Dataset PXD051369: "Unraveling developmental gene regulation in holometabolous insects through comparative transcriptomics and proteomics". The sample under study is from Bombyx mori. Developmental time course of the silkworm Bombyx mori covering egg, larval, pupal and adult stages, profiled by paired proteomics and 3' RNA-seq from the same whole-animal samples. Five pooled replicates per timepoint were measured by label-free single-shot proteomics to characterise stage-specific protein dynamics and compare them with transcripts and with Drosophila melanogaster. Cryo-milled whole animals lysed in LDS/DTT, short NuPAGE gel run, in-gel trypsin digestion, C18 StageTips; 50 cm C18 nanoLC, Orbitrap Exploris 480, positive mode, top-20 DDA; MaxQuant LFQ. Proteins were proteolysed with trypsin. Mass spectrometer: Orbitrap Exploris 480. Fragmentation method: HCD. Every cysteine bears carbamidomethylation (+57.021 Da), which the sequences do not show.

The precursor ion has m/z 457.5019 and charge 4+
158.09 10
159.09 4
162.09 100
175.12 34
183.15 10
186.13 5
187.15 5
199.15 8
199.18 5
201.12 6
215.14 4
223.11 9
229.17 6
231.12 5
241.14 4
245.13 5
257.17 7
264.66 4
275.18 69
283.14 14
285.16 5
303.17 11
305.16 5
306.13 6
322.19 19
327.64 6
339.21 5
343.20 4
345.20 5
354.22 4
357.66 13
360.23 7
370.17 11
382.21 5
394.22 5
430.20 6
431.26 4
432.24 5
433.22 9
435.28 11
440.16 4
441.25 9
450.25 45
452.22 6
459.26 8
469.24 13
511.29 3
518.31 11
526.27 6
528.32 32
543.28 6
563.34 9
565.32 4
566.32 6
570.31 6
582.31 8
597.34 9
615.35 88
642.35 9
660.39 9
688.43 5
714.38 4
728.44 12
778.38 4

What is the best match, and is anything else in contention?
DGKEIVKSYFPIQFR - 99%

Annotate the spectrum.
175.12 y1
322.19 y2
450.25 y3
563.34 y4
660.39 y5
430.20 b4
543.28 b5
642.35 b6
158.09 y1-NH3
305.16 y2-NH3
432.24 y3-H2O
433.22 y3-NH3
283.14 b3-H2O
339.21 internal-PIQ
526.27 internal-KSYF